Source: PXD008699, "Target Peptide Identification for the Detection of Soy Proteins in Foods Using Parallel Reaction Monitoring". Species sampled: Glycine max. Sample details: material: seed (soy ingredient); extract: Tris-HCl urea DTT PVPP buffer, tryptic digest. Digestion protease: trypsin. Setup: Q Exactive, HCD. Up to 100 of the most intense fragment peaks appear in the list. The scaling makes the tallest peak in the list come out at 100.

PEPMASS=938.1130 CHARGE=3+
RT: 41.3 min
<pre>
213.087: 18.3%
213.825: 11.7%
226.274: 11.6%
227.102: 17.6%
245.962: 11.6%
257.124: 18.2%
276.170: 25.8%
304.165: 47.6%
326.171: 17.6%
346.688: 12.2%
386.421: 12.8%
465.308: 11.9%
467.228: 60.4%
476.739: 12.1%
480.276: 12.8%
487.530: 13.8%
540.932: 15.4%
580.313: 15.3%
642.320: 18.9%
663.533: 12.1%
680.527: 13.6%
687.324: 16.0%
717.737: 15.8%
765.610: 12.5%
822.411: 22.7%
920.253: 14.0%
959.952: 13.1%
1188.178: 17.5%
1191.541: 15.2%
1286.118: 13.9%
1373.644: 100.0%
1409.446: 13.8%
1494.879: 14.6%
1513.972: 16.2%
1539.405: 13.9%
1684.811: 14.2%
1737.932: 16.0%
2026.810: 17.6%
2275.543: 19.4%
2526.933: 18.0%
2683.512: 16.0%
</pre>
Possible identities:
#1 (+57.02)-VFYLAGNPDIEYPETMQQQQQQK (low, 40%)
#2 something unlisted (low, 60%)
Measured neutral mass: 2811.317 Da
What each peak is: a2 = 276.170; b2 = 304.165; int. PDI = 326.171; b3 = 467.228; b4 = 580.313; y5-17 = 642.320; y11^2 = 687.324; b7 = 822.411; y11 = 1373.644